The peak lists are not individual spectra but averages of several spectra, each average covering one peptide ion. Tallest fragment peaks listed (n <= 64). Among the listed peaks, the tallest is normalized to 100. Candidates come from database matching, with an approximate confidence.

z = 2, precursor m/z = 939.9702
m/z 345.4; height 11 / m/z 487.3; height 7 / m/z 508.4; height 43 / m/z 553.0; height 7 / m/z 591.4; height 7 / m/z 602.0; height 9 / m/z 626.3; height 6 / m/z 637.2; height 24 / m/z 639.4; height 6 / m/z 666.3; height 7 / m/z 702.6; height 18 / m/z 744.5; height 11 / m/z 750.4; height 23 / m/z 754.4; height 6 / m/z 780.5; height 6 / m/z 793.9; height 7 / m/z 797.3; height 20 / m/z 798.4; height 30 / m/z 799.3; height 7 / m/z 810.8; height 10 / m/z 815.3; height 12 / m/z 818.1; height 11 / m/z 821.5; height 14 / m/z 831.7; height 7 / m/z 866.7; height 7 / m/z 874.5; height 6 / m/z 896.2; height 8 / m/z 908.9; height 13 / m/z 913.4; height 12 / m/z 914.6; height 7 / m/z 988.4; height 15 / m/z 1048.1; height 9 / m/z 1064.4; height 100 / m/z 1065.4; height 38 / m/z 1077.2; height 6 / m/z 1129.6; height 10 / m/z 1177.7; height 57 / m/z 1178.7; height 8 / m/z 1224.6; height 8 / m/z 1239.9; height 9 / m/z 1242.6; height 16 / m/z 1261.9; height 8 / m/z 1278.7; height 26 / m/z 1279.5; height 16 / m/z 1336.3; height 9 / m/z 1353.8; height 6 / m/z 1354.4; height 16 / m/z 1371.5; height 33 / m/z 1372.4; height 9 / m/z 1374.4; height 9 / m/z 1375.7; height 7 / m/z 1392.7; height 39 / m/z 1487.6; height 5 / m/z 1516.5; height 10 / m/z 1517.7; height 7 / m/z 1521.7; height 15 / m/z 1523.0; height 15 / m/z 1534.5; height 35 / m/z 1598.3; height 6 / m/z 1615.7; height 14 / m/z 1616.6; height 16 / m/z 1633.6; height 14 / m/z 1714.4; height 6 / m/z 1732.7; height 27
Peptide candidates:
  DEIENTIENALEYVVK, confident, 99%
Modifications: none; Monoisotopic mass: 1877.9258 Da; Share of listed intensity explained: 71%; Cleavages seen: 13 of 15; Protein: Lanosterol synthase erg7 (erg7, Q10231); Residues: 549-564
Marked peaks: 345.4: y3, 487.3: b4, 508.4: y4, 637.2: y5, 750.4: y6, 797.3: b7-H2O, 798.4: b7-NH3, 799.3: b7-NH3 isotope, 815.3: b7, 818.1: y14 2+, 821.5: y7, 1064.4: y9, 1065.4: y9 isotope, 1129.6: b10, 1177.7: y10, 1178.7: y10 isotope, 1224.6: b11-H2O, 1242.6: b11, 1278.7: y11, 1279.5: y11 isotope, 1371.5: b12, 1372.4: b12 isotope, 1375.7: y12-NH3, 1392.7: y12, 1516.5: b13-H2O, 1521.7: y13, 1534.5: b13, 1615.7: b14-H2O, 1616.6: b14-NH3, 1633.6: b14, 1732.7: b15

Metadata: Source organism: Schizosaccharomyces pombe. The spectra were recorded with CID fragmentation. Fragment tolerance: 0.5 m/z.